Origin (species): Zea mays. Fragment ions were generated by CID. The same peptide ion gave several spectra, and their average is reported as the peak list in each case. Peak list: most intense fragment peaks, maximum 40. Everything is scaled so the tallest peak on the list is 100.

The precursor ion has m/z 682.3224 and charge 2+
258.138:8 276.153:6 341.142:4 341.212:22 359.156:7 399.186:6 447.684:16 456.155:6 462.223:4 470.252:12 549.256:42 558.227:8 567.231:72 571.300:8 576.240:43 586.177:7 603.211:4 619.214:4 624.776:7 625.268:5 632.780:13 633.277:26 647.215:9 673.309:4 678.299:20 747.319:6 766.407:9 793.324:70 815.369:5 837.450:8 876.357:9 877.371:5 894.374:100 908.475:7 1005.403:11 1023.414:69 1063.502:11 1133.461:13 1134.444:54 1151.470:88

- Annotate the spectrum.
  * 894.374 = y7
* 1151.470 = y9
* 567.231 = y9-H2O++
* 793.324 = y6
* 1023.414 = y8
* 1134.444 = y9-NH3
* 576.240 = y9++
* 549.256 = y4
* 341.212 = b3
* 678.299 = y5
* 447.684 = y7++
* 632.780 = y10++
* 1133.461 = y9-H2O
* 470.252 = b4
* 1005.403 = y8-H2O
* 876.357 = y7-H2O
* 258.138 = y2-H2O
* 571.300 = b5
* 359.156 = internal QET
* 276.153 = y2
* 815.369 = b7
* 877.371 = y7-H2O isotope
* 673.309 = precursor-H2O++
* 462.223 = y3
* 341.142 = internal QET-H2O

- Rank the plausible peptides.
  VIQETN[+0.9840]ESWEK, firm

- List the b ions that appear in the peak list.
  b3, b4, b5 and b7.